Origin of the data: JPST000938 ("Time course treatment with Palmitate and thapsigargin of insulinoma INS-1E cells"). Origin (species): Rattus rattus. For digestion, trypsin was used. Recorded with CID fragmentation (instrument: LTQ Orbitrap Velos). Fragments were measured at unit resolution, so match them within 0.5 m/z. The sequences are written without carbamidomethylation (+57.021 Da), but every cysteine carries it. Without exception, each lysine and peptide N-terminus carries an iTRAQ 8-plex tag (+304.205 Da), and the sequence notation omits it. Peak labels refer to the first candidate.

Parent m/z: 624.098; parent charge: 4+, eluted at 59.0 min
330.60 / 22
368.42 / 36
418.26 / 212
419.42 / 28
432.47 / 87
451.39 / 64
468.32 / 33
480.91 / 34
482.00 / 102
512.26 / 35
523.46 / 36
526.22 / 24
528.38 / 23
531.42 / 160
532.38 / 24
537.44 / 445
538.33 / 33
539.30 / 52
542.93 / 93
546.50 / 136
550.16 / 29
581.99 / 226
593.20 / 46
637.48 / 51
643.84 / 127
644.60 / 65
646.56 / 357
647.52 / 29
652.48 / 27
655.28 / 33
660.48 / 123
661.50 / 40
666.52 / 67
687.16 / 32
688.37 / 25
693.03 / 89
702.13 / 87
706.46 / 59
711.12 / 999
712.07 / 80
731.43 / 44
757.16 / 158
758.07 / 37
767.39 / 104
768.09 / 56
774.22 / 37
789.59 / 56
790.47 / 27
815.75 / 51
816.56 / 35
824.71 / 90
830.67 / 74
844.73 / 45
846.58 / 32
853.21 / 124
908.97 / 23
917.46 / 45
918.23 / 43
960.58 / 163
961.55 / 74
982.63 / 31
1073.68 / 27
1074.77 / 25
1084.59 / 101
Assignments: 418.26 (b1+); 419.42 (b1+ isotope); 432.47 (y4++); 482.00 (y5++); 531.42 (b2+); 532.38 (b2+ isotope); 537.44 (b7++); 546.50 (y6++); 581.99 (y7++); 646.56 (y8++); 660.48 (b3+); 661.50 (b3+ isotope); 693.03 (y15+++ or b10-H2O++); 702.13 (b10++ or y9-H2O++); 711.12 (y9++); 767.39 (y10++); 789.59 (b4+); 790.47 (b4+ isotope); 824.71 (y11++); 853.21 (y12++); 960.58 (b6+); 961.55 (b6+ isotope)
First choice: LLEEGNIEEAEVQKQR
ID confidence: 0.99
PTMs: only the fixed ones | Chemical formula: C93[13C]14H181N29[15N]2O36 | Bonds covered: 12 of 15 | Protein: Oxysterol-binding protein (Osbpl3, D3ZHZ3) | Residues: 815-830 | Order not fixed by the main ion series: Q13-R16